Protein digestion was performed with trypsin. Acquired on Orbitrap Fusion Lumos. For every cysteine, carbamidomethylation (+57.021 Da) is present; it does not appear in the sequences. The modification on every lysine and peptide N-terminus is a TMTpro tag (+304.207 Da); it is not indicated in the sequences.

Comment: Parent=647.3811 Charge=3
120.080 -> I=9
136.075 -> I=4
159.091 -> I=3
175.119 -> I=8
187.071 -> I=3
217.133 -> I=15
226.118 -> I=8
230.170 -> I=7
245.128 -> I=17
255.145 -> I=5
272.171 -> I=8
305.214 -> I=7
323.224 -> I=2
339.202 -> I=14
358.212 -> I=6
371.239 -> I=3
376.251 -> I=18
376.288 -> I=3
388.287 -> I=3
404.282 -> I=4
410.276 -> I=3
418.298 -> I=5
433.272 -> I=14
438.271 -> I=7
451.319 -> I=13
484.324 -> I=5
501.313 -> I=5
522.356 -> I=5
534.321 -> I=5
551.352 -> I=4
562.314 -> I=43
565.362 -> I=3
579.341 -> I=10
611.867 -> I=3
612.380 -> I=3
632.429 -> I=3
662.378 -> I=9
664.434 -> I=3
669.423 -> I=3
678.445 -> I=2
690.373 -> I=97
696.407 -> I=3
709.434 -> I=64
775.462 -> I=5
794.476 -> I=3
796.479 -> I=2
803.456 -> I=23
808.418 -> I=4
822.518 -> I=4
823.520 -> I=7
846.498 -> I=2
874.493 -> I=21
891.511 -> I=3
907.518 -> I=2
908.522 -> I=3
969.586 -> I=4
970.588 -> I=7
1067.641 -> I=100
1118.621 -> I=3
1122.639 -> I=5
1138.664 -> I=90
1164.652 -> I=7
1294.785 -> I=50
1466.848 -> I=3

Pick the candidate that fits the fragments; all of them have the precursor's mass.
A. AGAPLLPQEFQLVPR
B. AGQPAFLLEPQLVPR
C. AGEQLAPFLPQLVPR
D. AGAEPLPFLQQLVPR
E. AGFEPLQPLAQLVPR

C
Matching b and y ions: 7 for A, 8 for B, 15 for C, 7 for D and 7 for E.

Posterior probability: 0.99
Annotation: [(120.080, "F immonium"), (175.119, "y1"), (187.071, "int GE"), (217.133, "int PF-28"), (226.118, "int PQ"), (245.128, "int PF"), (255.145, "y2-17"), (272.171, "y2"), (305.214, "whole tag"), (339.202, "int LPQ"), (358.212, "int PFL"), (371.239, "y3"), (376.251, "b1"), (433.272, "b2"), (438.271, "int PQLV"), (484.324, "y4"), (534.321, "a3"), (562.314, "b3"), (612.380, "y5"), (662.378, "a4"), (690.373, "b4"), (696.407, "int PFLPQL"), (709.434, "y6"), (775.462, "a5"), (803.456, "b5"), (822.518, "y7"), (846.498, "a6"), (874.493, "b6"), (969.586, "y8"), (1118.621, "b8")]